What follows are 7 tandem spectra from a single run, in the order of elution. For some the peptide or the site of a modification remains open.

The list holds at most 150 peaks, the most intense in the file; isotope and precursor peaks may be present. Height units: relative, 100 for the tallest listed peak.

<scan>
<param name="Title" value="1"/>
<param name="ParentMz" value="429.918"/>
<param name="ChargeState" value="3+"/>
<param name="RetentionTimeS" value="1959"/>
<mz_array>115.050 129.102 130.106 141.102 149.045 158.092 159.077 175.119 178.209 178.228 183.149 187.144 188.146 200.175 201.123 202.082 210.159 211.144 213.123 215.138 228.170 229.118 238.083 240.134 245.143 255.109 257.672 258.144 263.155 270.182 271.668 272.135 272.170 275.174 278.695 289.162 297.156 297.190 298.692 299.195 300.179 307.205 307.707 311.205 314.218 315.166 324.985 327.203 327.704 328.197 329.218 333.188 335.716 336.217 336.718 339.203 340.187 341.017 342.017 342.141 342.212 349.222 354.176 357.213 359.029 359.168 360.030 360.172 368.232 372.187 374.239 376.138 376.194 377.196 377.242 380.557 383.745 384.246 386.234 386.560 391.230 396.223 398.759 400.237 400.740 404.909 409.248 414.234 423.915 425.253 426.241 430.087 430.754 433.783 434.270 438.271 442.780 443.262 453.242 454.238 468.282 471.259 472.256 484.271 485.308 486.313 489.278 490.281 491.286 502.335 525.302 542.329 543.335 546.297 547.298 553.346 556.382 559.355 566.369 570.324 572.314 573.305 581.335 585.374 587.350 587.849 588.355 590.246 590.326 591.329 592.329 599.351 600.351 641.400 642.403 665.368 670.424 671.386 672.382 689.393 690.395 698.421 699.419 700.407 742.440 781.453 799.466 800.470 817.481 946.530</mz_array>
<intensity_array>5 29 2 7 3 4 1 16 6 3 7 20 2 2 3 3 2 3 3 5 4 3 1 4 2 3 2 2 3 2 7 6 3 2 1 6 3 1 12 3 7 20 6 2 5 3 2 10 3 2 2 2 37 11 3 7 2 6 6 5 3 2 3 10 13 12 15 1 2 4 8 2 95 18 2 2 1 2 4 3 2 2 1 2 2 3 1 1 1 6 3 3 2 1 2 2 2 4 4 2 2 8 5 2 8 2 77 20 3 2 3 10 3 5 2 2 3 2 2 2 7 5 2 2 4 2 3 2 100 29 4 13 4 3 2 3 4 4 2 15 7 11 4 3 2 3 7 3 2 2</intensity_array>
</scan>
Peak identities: 158.092 is y1-NH3, 175.119 is y1, 187.144 is TI-CO internal, 188.146 is TI-CO internal+i, 200.175 is a2, 201.123 is VT internal, 202.082 is SN internal, 210.159 is b2-H2O, 211.144 is b2-NH3, 215.138 is TI internal, 228.170 is b2, 229.118 is VE internal, 245.143 is y4(2+), 272.135 is y2-NH3, 289.162 is y2, 297.156 is ISN-H2O internal, 300.179 is b4(2+), 314.218 is K[+114.0429]V-CO internal, 315.166 is ISN internal, 329.218 is a3, 339.203 is b3-H2O, 340.187 is b3-NH3, 342.212 is K[+114.0429]V internal, 354.176 is EK[+114.0429]-H2O internal, 357.213 is b3, 359.168 is y3-NH3, 360.172 is y3-NH3+i, 372.187 is EK[+114.0429] internal, 376.194 is y3, 377.196 is y3+i, 391.230 is b6-H2O(2+), 400.237 is b6(2+), 400.740 is b6(2+)+i, 423.915 is p-H2O(3+), 425.253 is K[+114.0429]VT-H2O internal, 443.262 is K[+114.0429]VT internal, 453.242 is VEK[+114.0429]-H2O internal, 471.259 is VEK[+114.0429] internal, 472.256 is y4-NH3, 489.278 is y4, 490.281 is y4+i, 491.286 is y4+2i, 570.324 is VEK[+114.0429]V internal, 572.314 is y5-H2O, 581.335 is b4-H2O, 590.326 is y5, 591.329 is y5+i, 592.329 is y5+2i, 599.351 is b4, 600.351 is b4+i, 670.424 is a5, 671.386 is y6-H2O, 689.393 is y6, 690.395 is y6+i, 698.421 is b5, 699.419 is b5+i, 781.453 is b6-H2O, 799.466 is b6, 800.470 is b6+i
Candidates:
1. KVEK[+114.0429]VTISNR, near certain, 99%
Formula: C54H98N18O18
Monoisotopic mass: 1286.7306 Da
Observed mass: 1286.732 Da

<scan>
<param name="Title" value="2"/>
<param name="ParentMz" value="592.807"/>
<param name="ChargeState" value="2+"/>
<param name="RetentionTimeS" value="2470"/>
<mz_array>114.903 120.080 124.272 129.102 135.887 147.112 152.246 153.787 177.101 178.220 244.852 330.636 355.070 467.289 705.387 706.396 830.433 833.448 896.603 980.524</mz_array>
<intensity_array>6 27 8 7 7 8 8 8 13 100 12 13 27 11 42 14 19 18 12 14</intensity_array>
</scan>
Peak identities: 120.080 is immonium F, 129.102 is y1-H2O, 147.112 is y1, 177.101 is a2, 705.387 is y6, 706.396 is y6+i, 833.448 is y7, 980.524 is y8
Candidates:
1. GFFQSAK[+114.0429]ASK, very likely, 90%
Formula: C53H81N15O16
Monoisotopic mass: 1183.5986 Da
From protein: Mediator of RNA polymerase II transcription subunit 20 (MED20, Q9H944)
Position in protein: 100-109
Observed mass: 1183.599 Da

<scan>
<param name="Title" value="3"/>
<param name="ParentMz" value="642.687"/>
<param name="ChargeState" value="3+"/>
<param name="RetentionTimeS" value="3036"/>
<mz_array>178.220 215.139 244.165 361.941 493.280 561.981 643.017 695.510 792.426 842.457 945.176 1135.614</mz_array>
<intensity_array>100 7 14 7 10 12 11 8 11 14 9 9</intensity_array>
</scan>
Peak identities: 215.139 is a2, 244.165 is y2, 493.280 is b4, 561.981 is y14(3+), 792.426 is b6, 842.457 is y14(2+)
Candidates:
1. IELHGK[+114.0429]PIEVEHSVPK, very likely, 90%
Formula: C86H140N24O26
Monoisotopic mass: 1925.0371 Da
From protein: Insulin-like growth factor 2 mRNA-binding protein 3 (IGF2BP3, O00425)
Position in protein: 61-76
Observed mass: 1925.039 Da

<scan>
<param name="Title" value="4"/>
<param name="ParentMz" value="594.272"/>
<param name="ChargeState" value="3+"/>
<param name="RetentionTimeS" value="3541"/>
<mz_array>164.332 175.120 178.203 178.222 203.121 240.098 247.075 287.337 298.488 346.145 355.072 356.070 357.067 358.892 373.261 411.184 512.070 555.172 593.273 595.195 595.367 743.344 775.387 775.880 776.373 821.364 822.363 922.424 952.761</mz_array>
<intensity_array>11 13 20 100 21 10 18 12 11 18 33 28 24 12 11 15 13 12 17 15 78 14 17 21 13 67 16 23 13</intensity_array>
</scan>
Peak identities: 175.120 is y1, 247.075 is b2, 346.145 is b3, 411.184 is y7(2+), 821.364 is y7, 822.363 is y7+i, 922.424 is y8
Candidates:
1. MDVVDGK[+114.0429]TPMSAEMR, very likely, 90%
Formula: C71H121N21O26S3
Monoisotopic mass: 1779.7954 Da
From protein: Pannexin-1 (PANX1, Q96RD7)
Position in protein: 375-389
Observed mass: 1779.794 Da

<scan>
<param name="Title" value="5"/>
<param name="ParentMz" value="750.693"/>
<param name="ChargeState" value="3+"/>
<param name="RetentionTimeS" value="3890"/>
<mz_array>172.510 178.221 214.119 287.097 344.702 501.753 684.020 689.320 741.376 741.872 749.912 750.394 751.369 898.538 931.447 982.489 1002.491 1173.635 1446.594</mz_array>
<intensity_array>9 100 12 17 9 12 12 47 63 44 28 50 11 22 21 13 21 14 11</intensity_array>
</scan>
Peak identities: 287.097 is b3, 501.753 is y8(2+), 689.320 is y6, 931.447 is y7, 982.489 is y16(2+), 1002.491 is y8
Candidates:
1. NGDLDEVKDYVAK[+114.0429]GEDVNR, toss-up, 60%
2. anything else, toss-up, 40%
Observed mass: 2249.057 Da

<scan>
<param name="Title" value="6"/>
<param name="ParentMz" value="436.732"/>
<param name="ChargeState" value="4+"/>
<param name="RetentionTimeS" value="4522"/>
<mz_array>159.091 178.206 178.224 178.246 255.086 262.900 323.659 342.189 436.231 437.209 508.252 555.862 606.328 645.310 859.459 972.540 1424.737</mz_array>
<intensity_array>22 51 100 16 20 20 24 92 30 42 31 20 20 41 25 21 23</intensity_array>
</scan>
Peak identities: 159.091 is immonium W, 342.189 is b3, 508.252 is y4, 645.310 is y5, 859.459 is y7, 972.540 is y8
Candidates:
1. RGQPFWLTLHFEGR, very likely, 90%
Formula: C82H118N24O19
Monoisotopic mass: 1742.9005 Da
From protein: Protein-glutamine gamma-glutamyltransferase 2 (TGM2, P21980)
Position in protein: 35-48
Observed mass: 1742.899 Da

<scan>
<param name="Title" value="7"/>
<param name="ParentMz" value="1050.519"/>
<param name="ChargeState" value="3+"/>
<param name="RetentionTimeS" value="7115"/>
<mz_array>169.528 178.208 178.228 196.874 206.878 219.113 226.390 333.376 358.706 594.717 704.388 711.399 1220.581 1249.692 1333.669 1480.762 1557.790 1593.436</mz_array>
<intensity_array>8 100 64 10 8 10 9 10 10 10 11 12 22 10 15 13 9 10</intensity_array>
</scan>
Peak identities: 219.113 is b2, 704.388 is y6, 1220.581 is y10, 1333.669 is y11, 1480.762 is y12
Candidates:
1. AFITEDK[+114.0429]TELYMLFINC[+57.0215]LEDSILEK, toss-up, 60%
2. anything else, toss-up, 40%
Observed mass: 3148.535 Da

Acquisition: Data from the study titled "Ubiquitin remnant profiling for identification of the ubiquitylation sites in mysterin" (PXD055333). Sample origin: Homo sapiens. Recorded for this sample: strain: HEK293T; material: cells; genotype: mysterin RING finger and RZ finger mutant (H4014N/H4509A) overexpression; extract: K-ε-GG ubiquitin remnant peptide enrichment. Proteins were proteolysed with trypsin. The measurements used Orbitrap Fusion Lumos as the mass spectrometer and HCD for fragmentation.